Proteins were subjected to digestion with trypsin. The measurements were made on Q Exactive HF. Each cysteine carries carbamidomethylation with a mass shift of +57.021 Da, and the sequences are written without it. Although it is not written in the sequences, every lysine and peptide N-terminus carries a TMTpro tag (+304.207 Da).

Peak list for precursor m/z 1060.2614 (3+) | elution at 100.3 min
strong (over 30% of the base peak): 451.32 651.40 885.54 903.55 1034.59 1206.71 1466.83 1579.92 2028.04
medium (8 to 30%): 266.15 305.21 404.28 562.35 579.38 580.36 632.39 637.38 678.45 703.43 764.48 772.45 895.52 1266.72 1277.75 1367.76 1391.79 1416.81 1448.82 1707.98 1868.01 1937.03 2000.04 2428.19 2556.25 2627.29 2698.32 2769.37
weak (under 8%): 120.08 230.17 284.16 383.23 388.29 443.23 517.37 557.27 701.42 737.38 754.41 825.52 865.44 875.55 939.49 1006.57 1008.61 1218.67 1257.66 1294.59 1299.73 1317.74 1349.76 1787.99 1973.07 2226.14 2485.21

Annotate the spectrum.
y1 +K = 451.32, y2 +E = 580.36, y3 +A = 651.40, y4 +I = 764.48, y5 +M = 895.52, y6 +I = 1008.61, y8 +PT = 1206.71, y9 +A = 1277.75, y10 +N = 1391.79, b1 +V = 404.28, b2 +I = 517.37, b3 +D = 632.39, b4 +A = 703.43, b6 +SI = 903.55, b7 +M = 1034.59, b9 +PS = 1218.67, b10 +V = 1317.74, b11 +V = 1416.81, b15 = 1787.99, b17 +NA = 1973.07, y2-H2O = 562.35, b5-H2O = 772.45, b6-H2O = 885.54, b10-H2O = 1299.73, a6 = 875.55, internal-PSV-H2O = 266.15, internal-PSV = 284.16, internal-PSVV = 383.23, internal-PTIM = 443.23, whole tag = 305.21

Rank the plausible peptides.
VIDASIMPSVVSGNLNAPTIMIAEK (prob. 0.99)
Probably co-isolated: SRPVFDFLTVLQCCPTSDGAAAAIVSSEEFVQK (4+, m/z 1060.30): y2 = 579.38, y3 = 678.45, y4 = 825.52, y8 = 1257.66, b8 = 1266.72, b9 = 1367.76, b10 = 1466.83, b11 = 1579.92, b12 = 1707.98, b13 = 1868.01, b14 = 2028.04, b16 = 2226.14, b18 = 2428.19, b19 = 2485.21, b20 = 2556.25, b21 = 2627.29, b22 = 2698.32, b23 = 2769.37